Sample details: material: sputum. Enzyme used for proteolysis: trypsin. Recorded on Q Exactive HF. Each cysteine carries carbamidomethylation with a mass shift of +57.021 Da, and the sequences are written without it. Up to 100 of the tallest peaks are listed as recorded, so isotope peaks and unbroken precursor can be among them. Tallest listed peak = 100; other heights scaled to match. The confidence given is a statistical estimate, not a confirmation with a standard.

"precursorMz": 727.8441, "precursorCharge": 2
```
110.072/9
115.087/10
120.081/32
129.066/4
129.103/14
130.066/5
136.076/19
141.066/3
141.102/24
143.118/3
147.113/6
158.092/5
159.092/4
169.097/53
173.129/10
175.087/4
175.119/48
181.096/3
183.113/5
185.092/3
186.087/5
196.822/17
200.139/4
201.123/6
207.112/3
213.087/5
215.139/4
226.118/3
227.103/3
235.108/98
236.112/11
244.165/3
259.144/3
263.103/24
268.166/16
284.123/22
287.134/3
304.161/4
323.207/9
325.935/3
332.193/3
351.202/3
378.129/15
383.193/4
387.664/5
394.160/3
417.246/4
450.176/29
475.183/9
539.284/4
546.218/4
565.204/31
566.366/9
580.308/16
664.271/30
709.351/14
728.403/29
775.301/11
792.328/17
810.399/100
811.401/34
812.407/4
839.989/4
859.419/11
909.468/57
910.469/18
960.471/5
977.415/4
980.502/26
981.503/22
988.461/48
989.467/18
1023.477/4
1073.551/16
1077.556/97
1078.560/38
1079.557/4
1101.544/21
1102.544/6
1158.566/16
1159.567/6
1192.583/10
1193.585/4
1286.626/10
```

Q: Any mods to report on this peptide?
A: Yes. Mods: deamidation on Q11.

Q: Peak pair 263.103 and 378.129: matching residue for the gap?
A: Gap: 115.026 | Match: aspartate (D) | Residue mass: 115.027

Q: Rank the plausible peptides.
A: DFDPAVTEYIQ(deam)R
Estimated confidence: firm, 99%

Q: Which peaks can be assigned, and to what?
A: y(1) (175.12) | y(2) (304.16) | y(3) (417.25) | y(4) (580.31) | y(5) (709.35) | y(6) (810.40) | y(7) (909.47) | y(8) (980.50) | y(9) (1077.56) | y(9)^2 (539.28) | y(10) (1192.58) | b(2) (263.10) | b(3) (378.13) | b(4) (475.18) | b(5) (546.22) | y(1)-NH3 (158.09) | y(2)-NH3 (287.13) | a(2) (235.11) | PA-CO internal (141.10) | PA internal (169.10) | VT-CO internal (173.13) | VT-H2O internal (183.11) | DP-CO internal (185.09) | VT internal (201.12) | DP internal (213.09) | PAV internal (268.17) | DPA internal (284.12) | DPAV internal (383.19) | TEY internal (394.16) | Imm-F (120.08) | Imm-Y (136.08) | a(2) iso1 (236.11) | y(6) iso1 (811.40) | y(6) iso2 (812.41) | y(7) iso1 (910.47) | y(8) iso1 (981.50) | y(9) iso1 (1078.56) | y(9) iso2 (1079.56) | y(10) iso1 (1193.59)

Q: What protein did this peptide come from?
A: Fructose-1,6-bisphosphatase 1 (FBP1, P09467), residues 219 to 230.

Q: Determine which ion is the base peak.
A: m/z 810.399 is identified as y(6), representing the last 6 residues (TEYIQR), charge 1+.